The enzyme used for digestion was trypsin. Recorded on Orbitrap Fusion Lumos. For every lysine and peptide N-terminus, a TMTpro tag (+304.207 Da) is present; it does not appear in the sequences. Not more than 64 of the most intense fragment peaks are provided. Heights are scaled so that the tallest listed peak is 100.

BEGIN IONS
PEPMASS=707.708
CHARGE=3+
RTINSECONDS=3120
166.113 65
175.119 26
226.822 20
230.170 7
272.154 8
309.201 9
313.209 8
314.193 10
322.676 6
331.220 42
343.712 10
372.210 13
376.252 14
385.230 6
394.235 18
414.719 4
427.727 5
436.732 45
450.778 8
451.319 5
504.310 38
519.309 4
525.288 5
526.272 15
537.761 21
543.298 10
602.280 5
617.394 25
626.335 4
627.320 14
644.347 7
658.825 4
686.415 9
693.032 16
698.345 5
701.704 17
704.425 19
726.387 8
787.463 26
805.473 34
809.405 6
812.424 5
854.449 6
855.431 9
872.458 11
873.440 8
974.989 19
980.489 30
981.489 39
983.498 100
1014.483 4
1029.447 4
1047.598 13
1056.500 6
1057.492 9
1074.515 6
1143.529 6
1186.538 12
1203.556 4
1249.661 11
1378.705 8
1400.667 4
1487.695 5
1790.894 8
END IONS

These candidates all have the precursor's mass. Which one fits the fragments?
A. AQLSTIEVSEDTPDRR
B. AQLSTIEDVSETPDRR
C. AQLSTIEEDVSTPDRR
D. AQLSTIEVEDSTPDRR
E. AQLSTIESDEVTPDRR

Option: E; peptide: AQLSTIESDEVTPDRR. How many b and y ions match? 21 for A, 21 for B, 21 for C, 21 for D and 26 for E.

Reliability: 99%
Peak assignments: 166.113 y2++, 436.732 y7++, 331.220 y2+, 504.310 b2+, 805.473 b5+, 175.119 y1+, 787.463 b5-H2O+, 617.394 b3+, 537.761 y9++, 704.425 b4+, 701.704 precursor-H2O+++, 526.272 y4-NH3+, 376.252 b1+, 627.320 y5-NH3+, 1047.598 b7+, 372.210 y6++, 1186.538 y10-NH3+, 1249.661 b9+, 872.458 y7+, 314.193 y2-NH3+, 543.298 y4+, 686.415 b4-H2O+, 1057.492 y9-NH3+, 855.431 y7-NH3+, 313.209 y2-H2O+, 272.154 y4++, 873.440 y15++, 1790.894 b14+, 1378.705 b10+, 726.387 y6-NH3+, 644.347 y5+, 809.405 y14++, 322.676 y5++, 1074.515 y9+, 854.449 y7-H2O+, 1056.500 y9-H2O+, 1487.695 y13-NH3+, 427.727 y7-H2O++, 525.288 y4-H2O+, 602.280 y10++, 658.825 y11++, 1203.556 y10+, 1400.667 y12-NH3+, 626.335 y5-H2O+